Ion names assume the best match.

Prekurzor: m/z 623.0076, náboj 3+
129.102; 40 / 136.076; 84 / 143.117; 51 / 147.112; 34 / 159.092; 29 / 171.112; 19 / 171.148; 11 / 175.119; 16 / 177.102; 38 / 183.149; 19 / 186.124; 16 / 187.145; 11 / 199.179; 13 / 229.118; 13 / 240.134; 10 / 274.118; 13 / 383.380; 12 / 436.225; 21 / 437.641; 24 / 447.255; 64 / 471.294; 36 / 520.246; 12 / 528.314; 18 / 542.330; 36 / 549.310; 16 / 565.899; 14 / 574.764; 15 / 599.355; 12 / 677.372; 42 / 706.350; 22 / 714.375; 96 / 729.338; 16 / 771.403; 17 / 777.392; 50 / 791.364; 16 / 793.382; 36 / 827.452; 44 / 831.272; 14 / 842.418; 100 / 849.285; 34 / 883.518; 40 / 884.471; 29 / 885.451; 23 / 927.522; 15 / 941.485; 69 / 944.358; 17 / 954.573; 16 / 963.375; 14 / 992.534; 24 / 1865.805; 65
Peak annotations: 147.112 [y1 +K], 471.294 [y4 +PIN], 542.330 [y5 +A], 714.375 [y7 +GD], 827.452 [y8 +L], 729.338 [b7], 842.418 [b8 +I], 941.485 [b9 +V], 129.102 [y1-H2O], 240.134 [b3-NH3], 159.092 [Imm-W]
Peptide: KAGD[Carbamidomethyl]WGGIVVLGDAPINK (45%); alternatively [Carbamidomethyl]-KAGDWGGIVVLGDAPINK (20%); alternatively K[Carbamidomethyl]AGDWGGIVVLGDAPINK (20%)
Protein match: T9SS C-terminal target domain-containing protein (SAMN05444388_108162, A0A1M6PPE8)
Location: 128-145
Species: Flavobacterium johnsoniae
Precursor neutral mass: 1866.001 Da

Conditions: The analysed material came from Flavobacterium johnsoniae. Recorded for this sample: strain: CJ1827 (streptomycin-resistant derivative of ATCC 17061); material: cell lysate; medium: Casitone Yeast Extract (CYE); extract: anti-GFP co-immunoprecipitation after DSSO cross-linking. The enzyme used for digestion was trypsin. The spectra were recorded on Q Exactive Plus. Multiply charged fragments may be listed at their singly charged m/z, since the data were charge-deconvoluted.